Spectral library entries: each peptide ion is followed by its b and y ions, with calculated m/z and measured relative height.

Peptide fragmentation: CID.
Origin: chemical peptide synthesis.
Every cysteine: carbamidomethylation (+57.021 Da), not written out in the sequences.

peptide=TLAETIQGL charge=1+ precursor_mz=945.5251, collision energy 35
- peak 286.176 13 [b3]
- peak 317.182 92 [y3]
- peak 415.219 152 [b4]
- peak 430.266 77 [y4]
- peak 516.266 216 [b5]
- peak 531.314 155 [y5]
- peak 629.350 999 [b6]
- peak 660.356 140 [y6]
- peak 731.393 302 [y7]
- peak 757.409 825 [b7]
- peak 814.430 535 [b8]
- peak 844.477 3 [y8]

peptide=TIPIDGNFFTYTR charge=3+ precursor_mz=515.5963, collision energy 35
- peak 175.119 17 [y1]
- peak 215.139 117 [b2]
- peak 220.119 3 [y3(2+)]
- peak 276.167 4 [y2]
- peak 312.192 29 [b3]
- peak 344.177 27 [y5(2+)]
- peak 417.711 22 [y6(2+)]
- peak 425.276 6 [b4]
- peak 439.230 43 [y3]
- peak 474.732 23 [y7(2+)]
- peak 503.243 311 [y8(2+)]
- peak 540.278 41 [y4]
- peak 540.303 41 [b5]
- peak 560.757 10 [y9(2+)]
- peak 597.324 7 [b6]
- peak 617.299 232 [y10(2+)]
- peak 665.825 999 [y11(2+)]
- peak 687.346 36 [y5]
- peak 711.367 13 [b7]
- peak 722.367 189 [y12(2+)]
- peak 834.414 1 [y6]
- peak 858.436 20 [b8]
- peak 1005.479 3 [y8]
- peak 1005.504 3 [b9]
- peak 1106.552 4 [b10]
- peak 1120.506 1 [y9]
- peak 1233.590 3 [y10]
- peak 1269.615 1 [b11]

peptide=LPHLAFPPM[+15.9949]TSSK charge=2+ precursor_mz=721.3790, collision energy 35
- peak 211.144 2 [b2]
- peak 234.145 13 [y2]
- peak 321.177 7 [y3]
- peak 348.203 54 [b3]
- peak 382.186 19 [y7(2+)]
- peak 422.225 26 [y4]
- peak 437.253 7 [b8(2+)]
- peak 461.287 154 [b4]
- peak 491.239 8 [y9(2+)]
- peak 532.324 109 [b5]
- peak 547.781 18 [y10(2+)]
- peak 561.294 15 [b10(2+)]
- peak 569.260 9 [y5]
- peak 604.810 17 [b11(2+)]
- peak 616.311 999 [y11(2+)]
- peak 648.326 35 [b12(2+)]
- peak 666.313 53 [y6]
- peak 679.393 181 [b6]
- peak 763.365 257 [y7]
- peak 776.445 11 [b7]
- peak 873.498 20 [b8]
- peak 910.434 158 [y8]
- peak 981.471 224 [y9]
- peak 1020.534 22 [b9]
- peak 1094.555 59 [y10]
- peak 1121.581 15 [b10]
- peak 1208.613 9 [b11]
- peak 1231.614 15 [y11]
- peak 1295.645 34 [b12]
- peak 1328.667 5 [y12]

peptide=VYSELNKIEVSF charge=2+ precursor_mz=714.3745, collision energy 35
- peak 253.118 506 [y2]
- peak 263.139 52 [b2]
- peak 350.171 30 [b3]
- peak 352.187 110 [y3]
- peak 418.729 1 [y7(2+)]
- peak 474.263 8 [b8(2+)]
- peak 475.271 11 [y8(2+)]
- peak 479.214 29 [b4]
- peak 481.229 97 [y4]
- peak 538.785 217 [b9(2+)]
- peak 583.309 44 [y10(2+)]
- peak 588.319 415 [b10(2+)]
- peak 592.298 117 [b5]
- peak 594.313 87 [y5]
- peak 631.835 798 [b11(2+)]
- peak 664.840 37 [y11(2+)]
- peak 706.341 218 [b6]
- peak 722.408 61 [y6]
- peak 834.436 127 [b7]
- peak 836.451 195 [y7]
- peak 947.520 263 [b8]
- peak 949.535 98 [y8]
- peak 1076.562 497 [b9]
- peak 1078.578 47 [y9]
- peak 1165.610 195 [y10]
- peak 1175.631 999 [b10]
- peak 1262.663 57 [b11]
- peak 1328.673 4 [y11]

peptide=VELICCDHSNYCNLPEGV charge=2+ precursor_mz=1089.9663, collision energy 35
- peak 342.202 6 [b3]
- peak 401.203 394 [y4]
- peak 455.286 6 [b4]
- peak 514.287 45 [y5]
- peak 557.736 1 [b9(2+)]
- peak 615.317 4 [b5]
- peak 628.330 13 [y6]
- peak 645.283 1 [y11(2+)]
- peak 696.290 2 [b11(2+)]
- peak 775.348 7 [b6]
- peak 776.305 10 [b12(2+)]
- peak 782.811 1 [y13(2+)]
- peak 788.361 56 [y7]
- peak 833.326 34 [b13(2+)]
- peak 889.868 201 [b14(2+)]
- peak 890.375 201 [b7]
- peak 919.369 14 [y15(2+)]
- peak 938.395 20 [b15(2+)]
- peak 951.424 29 [y8]
- peak 1027.434 14 [b8]
- peak 1065.467 5 [y9]
- peak 1114.466 9 [b9]
- peak 1152.499 3 [y10]
- peak 1228.509 49 [b10]
- peak 1289.558 13 [y11]
- peak 1391.572 123 [b11]
- peak 1404.585 7 [y12]
- peak 1551.603 73 [b12]
- peak 1564.615 16 [y13]
- peak 1665.645 81 [b13]
- peak 1724.646 34 [y14]
- peak 1778.729 999 [b14]
- peak 1837.730 2 [y15]
- peak 1950.814 1 [y16]

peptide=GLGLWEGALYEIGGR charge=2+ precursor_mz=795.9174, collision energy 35
- peak 228.134 19 [b3]
- peak 232.140 16 [y2]
- peak 289.162 165 [y3]
- peak 341.218 72 [b4]
- peak 402.246 178 [y4]
- peak 468.251 3 [y9(2+)]
- peak 527.298 192 [b5]
- peak 531.289 357 [y5]
- peak 625.812 143 [y11(2+)]
- peak 656.340 236 [b6]
- peak 682.354 58 [y12(2+)]
- peak 694.352 653 [y6]
- peak 710.865 67 [y13(2+)]
- peak 713.362 47 [b7]
- peak 767.407 65 [y14(2+)]
- peak 784.399 122 [b8]
- peak 807.436 426 [y7]
- peak 878.473 187 [y8]
- peak 897.483 225 [b9]
- peak 935.495 999 [y9]
- peak 1060.546 163 [b10]
- peak 1064.537 699 [y10]
- peak 1189.589 129 [b11]
- peak 1250.616 586 [y11]
- peak 1302.673 187 [b12]
- peak 1359.694 42 [b13]
- peak 1363.700 8 [y12]
- peak 1416.716 15 [b14]
- peak 1420.722 20 [y13]

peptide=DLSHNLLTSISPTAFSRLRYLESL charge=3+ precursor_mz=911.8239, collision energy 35
- peak 284.130 1 [b5(2+)]
- peak 316.150 6 [b3]
- peak 348.177 13 [y3]
- peak 397.214 4 [b7(2+)]
- peak 447.258 2 [y7(2+)]
- peak 453.209 54 [b4]
- peak 461.261 8 [y4]
- peak 491.254 4 [b9(2+)]
- peak 525.309 10 [y8(2+)]
- peak 567.252 108 [b5]
- peak 591.312 4 [b11(2+)]
- peak 624.324 16 [y5]
- peak 642.359 22 [y10(2+)]
- peak 680.336 156 [b6]
- peak 690.362 11 [b13(2+)]
- peak 725.880 17 [b14(2+)]
- peak 728.401 18 [y12(2+)]
- peak 776.928 97 [y13(2+)]
- peak 780.425 37 [y6]
- peak 793.420 116 [b7]
- peak 799.415 37 [b15(2+)]
- peak 820.444 218 [y14(2+)]
- peak 893.509 30 [y7]
- peak 894.468 193 [b8]
- peak 920.502 271 [y16(2+)]
- peak 920.981 271 [b17(2+)]
- peak 971.026 999 [y17(2+)]
- peak 977.523 11 [b18(2+)]
- peak 981.500 53 [b9]
- peak 1049.610 18 [y8]
- peak 1055.574 24 [b19(2+)]
- peak 1094.584 14 [b10]
- peak 1136.642 13 [y9]
- peak 1141.131 910 [y20(2+)]
- peak 1181.616 21 [b11]
- peak 1193.647 10 [b21(2+)]
- peak 1253.177 34 [y22(2+)]
- peak 1278.669 9 [b12]
- peak 1283.711 8 [y10]
- peak 1301.685 10 [b23(2+)]
- peak 1309.719 11 [y23(2+)]
- peak 1354.748 4 [y11]
- peak 1379.717 2 [b13]
- peak 1450.754 7 [b14]
- peak 1455.795 1 [y12]
- peak 1552.848 1 [y13]
- peak 1597.822 2 [b15]
- peak 1639.880 1 [y14]
- peak 1684.854 1 [b16]

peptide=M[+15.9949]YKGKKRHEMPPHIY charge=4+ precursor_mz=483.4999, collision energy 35
- peak 182.081 56 [y1]
- peak 220.104 1 [b3(2+)]
- peak 251.476 4 [b6(3+)]
- peak 265.142 2 [y4(2+)]
- peak 295.165 79 [y2]
- peak 303.509 1 [b7(3+)]
- peak 311.106 6 [b2]
- peak 312.662 5 [b5(2+)]
- peak 313.668 49 [y5(2+)]
- peak 349.196 9 [b8(3+)]
- peak 379.189 6 [y6(2+)]
- peak 392.210 24 [b9(3+)]
- peak 393.862 15 [y9(3+)]
- peak 432.224 13 [y3]
- peak 435.890 256 [b10(3+)]
- peak 454.760 6 [b7(2+)]
- peak 496.222 7 [b4]
- peak 498.266 12 [y12(3+)]
- peak 500.592 77 [b12(3+)]
- peak 512.239 10 [y8(2+)]
- peak 523.290 13 [b8(2+)]
- peak 529.277 20 [y4]
- peak 540.965 69 [y13(3+)]
- peak 546.278 999 [b13(3+)]
- peak 583.973 213 [b14(3+)]
- peak 587.811 17 [b9(2+)]
- peak 590.290 91 [y9(2+)]
- peak 595.319 50 [y14(3+)]
- peak 624.317 30 [b5]
- peak 626.330 121 [y5]
- peak 653.331 68 [b10(2+)]
- peak 654.338 27 [y10(2+)]
- peak 701.858 5 [b11(2+)]
- peak 718.385 4 [y11(2+)]
- peak 746.896 3 [y12(2+)]
- peak 750.384 25 [b12(2+)]
- peak 752.412 3 [b6]
- peak 757.370 5 [y6]
- peak 818.914 65 [b13(2+)]
- peak 875.456 1 [b14(2+)]
- peak 1023.472 1 [y8]
- peak 1179.573 1 [y9]

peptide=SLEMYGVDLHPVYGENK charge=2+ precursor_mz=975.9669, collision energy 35
- peak 330.166 47 [b3]
- peak 390.198 14 [y3]
- peak 447.220 98 [y4]
- peak 461.206 38 [b4]
- peak 472.235 9 [y8(2+)]
- peak 573.268 5 [b10(2+)]
- peak 586.291 15 [y10(2+)]
- peak 610.283 183 [y5]
- peak 621.795 14 [b11(2+)]
- peak 624.270 52 [b5]
- peak 635.825 18 [y11(2+)]
- peak 664.336 72 [y12(2+)]
- peak 671.329 11 [b12(2+)]
- peak 681.291 32 [b6]
- peak 709.352 31 [y6]
- peak 745.867 60 [y13(2+)]
- peak 780.360 89 [b7]
- peak 806.404 999 [y7]
- peak 811.388 197 [y14(2+)]
- peak 875.909 129 [y15(2+)]
- peak 895.387 102 [b8]
- peak 902.914 42 [b16(2+)]
- peak 943.463 483 [y8]
- peak 1008.471 66 [b9]
- peak 1056.547 447 [y9]
- peak 1145.530 588 [b10]
- peak 1171.574 377 [y10]
- peak 1242.582 18 [b11]
- peak 1270.643 96 [y11]
- peak 1327.664 407 [y12]
- peak 1341.651 192 [b12]
- peak 1490.727 139 [y13]
- peak 1504.714 157 [b13]
- peak 1561.736 11 [b14]
- peak 1621.768 23 [y14]
- peak 1690.778 95 [b15]
- peak 1750.811 15 [y15]
- peak 1804.821 38 [b16]

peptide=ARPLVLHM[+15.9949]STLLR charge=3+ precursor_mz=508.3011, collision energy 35
- peak 163.103 1 [b3(2+)]
- peak 175.119 87 [y1]
- peak 201.147 13 [y3(2+)]
- peak 219.645 7 [b4(2+)]
- peak 228.146 82 [b2]
- peak 269.179 9 [b5(2+)]
- peak 288.203 46 [y2]
- peak 295.187 7 [y5(2+)]
- peak 325.721 51 [b6(2+)]
- peak 368.705 40 [y6(2+)]
- peak 394.250 938 [b7(2+)]
- peak 401.287 77 [y3]
- peak 437.234 608 [y7(2+)]
- peak 438.282 104 [b4]
- peak 467.768 630 [b8(2+)]
- peak 493.776 277 [y8(2+)]
- peak 502.335 643 [y4]
- peak 511.284 6 [b9(2+)]
- peak 537.351 330 [b5]
- peak 543.310 64 [y9(2+)]
- peak 561.808 42 [b10(2+)]
- peak 589.367 678 [y5]
- peak 599.852 25 [y10(2+)]
- peak 618.350 164 [b11(2+)]
- peak 648.379 416 [y11(2+)]
- peak 650.435 999 [b6]
- peak 674.892 152 [b12(2+)]
- peak 726.429 12 [y12(2+)]
- peak 736.402 606 [y6]
- peak 787.494 90 [b7]
- peak 873.461 97 [y7]
- peak 934.529 4 [b8]
- peak 986.545 18 [y8]
- peak 1021.561 2 [b9]
- peak 1085.614 3 [y9]
- peak 1122.609 4 [b10]
- peak 1198.698 1 [y10]

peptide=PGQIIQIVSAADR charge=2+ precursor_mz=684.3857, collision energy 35
- peak 283.140 408 [b3]
- peak 290.146 44 [y2]
- peak 361.183 93 [y3]
- peak 396.224 354 [b4]
- peak 430.235 8 [y8(2+)]
- peak 432.220 196 [y4]
- peak 509.308 342 [b5]
- peak 519.252 584 [y5]
- peak 543.319 4 [y10(2+)]
- peak 607.349 34 [y11(2+)]
- peak 618.321 673 [y6]
- peak 635.859 33 [y12(2+)]
- peak 637.367 243 [b6]
- peak 731.405 448 [y7]
- peak 750.451 332 [b7]
- peak 849.519 337 [b8]
- peak 859.463 999 [y8]
- peak 936.551 105 [b9]
- peak 972.547 888 [y9]
- peak 1007.588 41 [b10]
- peak 1078.625 48 [b11]
- peak 1085.631 285 [y10]
- peak 1193.652 89 [b12]
- peak 1213.690 16 [y11]
- peak 1270.711 81 [y12]